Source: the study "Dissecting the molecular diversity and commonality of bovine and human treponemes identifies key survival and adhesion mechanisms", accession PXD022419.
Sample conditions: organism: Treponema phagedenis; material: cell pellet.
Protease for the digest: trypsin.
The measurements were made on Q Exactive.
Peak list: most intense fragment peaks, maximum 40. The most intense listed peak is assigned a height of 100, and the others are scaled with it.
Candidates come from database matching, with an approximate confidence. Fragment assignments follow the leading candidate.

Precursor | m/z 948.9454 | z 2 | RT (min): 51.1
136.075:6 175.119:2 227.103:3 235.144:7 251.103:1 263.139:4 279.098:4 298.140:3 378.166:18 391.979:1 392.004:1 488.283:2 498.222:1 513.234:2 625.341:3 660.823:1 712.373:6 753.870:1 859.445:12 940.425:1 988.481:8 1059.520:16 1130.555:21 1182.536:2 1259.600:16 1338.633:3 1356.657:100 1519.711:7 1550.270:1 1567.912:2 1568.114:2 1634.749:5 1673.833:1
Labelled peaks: y1 +R = 175.119, y4 +AIE = 488.283, y5 +H = 625.341, y6 +S = 712.373, y7 +F = 859.445, y8 +E = 988.481, y9 +A = 1059.520, y10 +A = 1130.555, y11 +E = 1259.600, y12 +P = 1356.657, y13 +Y = 1519.711, y14 +D = 1634.749, b2 +VY = 263.139, b3 +D = 378.166, y12-18 = 1338.633, a2 = 235.144, precursor-17(2+) = 940.425, int(PE) = 227.103, int(YD-28) = 251.103, int(YD) = 279.098, int(PEA) = 298.140, int(PEAAE) = 498.222, Imm-Y = 136.075
Peptide: VYDYPEAAEFSHAIER, probability 99%
Modifications: none | Formula: C86H121N21O28 | Precursor error: +3.8 ppm | Explained intensity: 94% | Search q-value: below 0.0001 | Residues whose order the peaks leave open: V1-Y2, A13-E15